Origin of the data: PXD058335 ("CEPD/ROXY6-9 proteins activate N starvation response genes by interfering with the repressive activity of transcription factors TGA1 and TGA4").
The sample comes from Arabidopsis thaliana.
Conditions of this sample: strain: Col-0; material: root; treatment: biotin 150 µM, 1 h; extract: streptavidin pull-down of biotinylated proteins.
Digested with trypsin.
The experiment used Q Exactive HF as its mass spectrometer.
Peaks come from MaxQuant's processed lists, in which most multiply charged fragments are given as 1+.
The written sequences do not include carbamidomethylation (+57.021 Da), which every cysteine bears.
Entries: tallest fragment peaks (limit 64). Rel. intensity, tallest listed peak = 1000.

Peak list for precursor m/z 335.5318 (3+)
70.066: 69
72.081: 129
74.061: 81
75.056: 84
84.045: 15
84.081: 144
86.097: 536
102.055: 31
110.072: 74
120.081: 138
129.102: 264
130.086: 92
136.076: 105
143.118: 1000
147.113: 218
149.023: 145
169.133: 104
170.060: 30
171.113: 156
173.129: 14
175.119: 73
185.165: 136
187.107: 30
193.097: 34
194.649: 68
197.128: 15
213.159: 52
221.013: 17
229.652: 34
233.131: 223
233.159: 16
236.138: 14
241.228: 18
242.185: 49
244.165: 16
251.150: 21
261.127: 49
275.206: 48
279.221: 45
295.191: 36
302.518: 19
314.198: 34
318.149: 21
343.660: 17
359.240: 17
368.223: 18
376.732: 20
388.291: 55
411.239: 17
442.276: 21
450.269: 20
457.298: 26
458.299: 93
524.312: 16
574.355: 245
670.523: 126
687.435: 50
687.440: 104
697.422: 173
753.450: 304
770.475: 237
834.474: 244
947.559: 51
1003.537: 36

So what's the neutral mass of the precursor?
Neutral mass = 3 × (m/z − 1.00728) = 1003.574 Da.

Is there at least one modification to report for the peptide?
Yes, as follows: oxidation on M3.

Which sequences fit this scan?
GIM(ox)LGELKK (confidence 0.99)

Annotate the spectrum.
74.061 → y1++
84.045 → immonium E-H2O
84.081 → immonium K-NH3
86.097 → immonium L/I
102.055 → immonium E
129.102 → y1-H2O
130.086 → y1-NH3
143.118 → a2
147.113 → y1
171.113 → b2
194.649 → y3++
233.131 → internal-IM(ox)-CO
242.185 → internal-LK
261.127 → internal-IM(ox)
275.206 → y2
314.198 → parent-CH4SO+++
318.149 → b3
388.291 → y3
574.355 → y5
687.440 → y6
770.475 → y7-CH4SO
834.474 → y7
947.559 → y8

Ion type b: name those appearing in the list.
b2 and b3.